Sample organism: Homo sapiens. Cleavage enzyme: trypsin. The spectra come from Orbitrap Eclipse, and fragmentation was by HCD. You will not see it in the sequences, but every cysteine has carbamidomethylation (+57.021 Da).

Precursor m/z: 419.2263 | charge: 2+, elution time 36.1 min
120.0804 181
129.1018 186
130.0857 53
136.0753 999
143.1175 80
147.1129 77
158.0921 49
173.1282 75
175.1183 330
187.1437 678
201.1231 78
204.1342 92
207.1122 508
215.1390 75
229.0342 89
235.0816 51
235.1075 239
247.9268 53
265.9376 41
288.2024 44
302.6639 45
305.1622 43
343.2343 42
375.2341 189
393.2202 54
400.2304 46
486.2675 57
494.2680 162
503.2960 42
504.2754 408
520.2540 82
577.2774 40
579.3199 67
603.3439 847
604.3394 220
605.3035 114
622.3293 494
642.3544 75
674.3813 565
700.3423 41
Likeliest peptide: YAVESIR
Confidence: 0.99
Mods: none; Chemical formula: C37H60N10O12; Theoretical neutral mass: 836.4392 Da; Bonds covered: 6 of 6; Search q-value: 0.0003; Species: Homo sapiens
Fragment annotation:
m/z 136.0753: imm. Y
m/z 158.0921: y1-NH3
m/z 173.1282: int. SI-CO
m/z 175.1183: y1
m/z 201.1231: int. SI
m/z 207.1122: a2
m/z 235.1075: b2
m/z 288.2024: y2
m/z 375.2341: y3
m/z 486.2675: y4-H2O
m/z 504.2754: y4
m/z 603.3439: y5
m/z 674.3813: y6